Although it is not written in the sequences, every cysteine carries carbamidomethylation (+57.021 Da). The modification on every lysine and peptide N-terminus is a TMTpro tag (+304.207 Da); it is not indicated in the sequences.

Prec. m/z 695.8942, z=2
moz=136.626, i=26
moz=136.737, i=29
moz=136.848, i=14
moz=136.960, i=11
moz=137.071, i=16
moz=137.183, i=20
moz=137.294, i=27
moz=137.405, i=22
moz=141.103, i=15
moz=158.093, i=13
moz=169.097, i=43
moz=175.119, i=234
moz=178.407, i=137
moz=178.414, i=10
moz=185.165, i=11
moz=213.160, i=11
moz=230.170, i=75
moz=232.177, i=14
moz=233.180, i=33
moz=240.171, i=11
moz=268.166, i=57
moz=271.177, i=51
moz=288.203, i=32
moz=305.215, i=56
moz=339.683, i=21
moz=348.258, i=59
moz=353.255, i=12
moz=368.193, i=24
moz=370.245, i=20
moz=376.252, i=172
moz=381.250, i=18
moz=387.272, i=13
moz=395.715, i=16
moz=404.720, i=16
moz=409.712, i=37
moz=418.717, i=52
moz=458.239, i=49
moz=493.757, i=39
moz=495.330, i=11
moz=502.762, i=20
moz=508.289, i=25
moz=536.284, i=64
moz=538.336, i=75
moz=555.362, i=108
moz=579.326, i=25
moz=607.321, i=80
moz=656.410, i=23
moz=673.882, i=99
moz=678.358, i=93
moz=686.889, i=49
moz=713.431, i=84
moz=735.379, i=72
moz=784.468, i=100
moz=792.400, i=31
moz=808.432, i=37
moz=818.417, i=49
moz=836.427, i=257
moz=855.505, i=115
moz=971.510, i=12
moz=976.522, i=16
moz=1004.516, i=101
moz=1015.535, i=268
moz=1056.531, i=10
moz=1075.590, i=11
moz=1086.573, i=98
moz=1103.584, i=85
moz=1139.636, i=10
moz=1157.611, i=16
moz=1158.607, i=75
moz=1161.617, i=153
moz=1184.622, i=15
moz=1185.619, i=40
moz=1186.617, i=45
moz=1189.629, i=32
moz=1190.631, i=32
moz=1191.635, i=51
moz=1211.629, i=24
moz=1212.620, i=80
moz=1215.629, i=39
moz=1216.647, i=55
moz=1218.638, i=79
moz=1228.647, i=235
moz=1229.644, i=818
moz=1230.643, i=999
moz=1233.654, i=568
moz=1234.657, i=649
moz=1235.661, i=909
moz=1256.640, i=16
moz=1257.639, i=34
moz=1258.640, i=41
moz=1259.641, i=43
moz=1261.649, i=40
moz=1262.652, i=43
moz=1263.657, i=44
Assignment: ACAAGTPAVIR
Probability: 99%
Runners-up: -
Modified residues: only the fixed ones
Calculated mass: 1389.7723 Da
Precursor error: +1.1 ppm
Backbone bonds with an ion: 9 of 10
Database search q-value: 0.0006
Species: Homo sapiens
Observed mass: 1389.774 Da
Labelled peaks:
175.119  y1+
288.203  y2+
387.272  y3+
555.362  y5+
656.410  y6+
713.431  y7+
784.468  y8+
855.505  y9+
1015.535  y10+
376.252  b1+
536.284  b2+
607.321  b3+
678.358  b4+
735.379  b5+
836.427  b6+
1004.516  b8+
1103.584  b9+
158.093  y1-NH3+
271.177  y2-NH3+
370.245  y3-NH3+
538.336  y5-NH3+
818.417  b6-H2O+
348.258  a1+
508.289  a2+
579.326  a3+
808.432  a6+
976.522  a8+
1075.590  a9+
686.889  parent-H2O++
268.166  int. PAV
381.250  int. PAVI
305.215  cleaved tag

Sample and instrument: The sample comes from Homo sapiens. Recorded for this sample: strain: HCT116; material: cell lysate; extract: soluble fraction after 48-58 °C heat gradient; multiplexed treatments: water control, O-acetyl-ADP-ribose, ADP-ribose, nicotinamide, NAD, AMP (1 mM each). The proteins were cleaved with trypsin. Peptides were fragmented with HCD and the spectra were recorded on Orbitrap Fusion Lumos.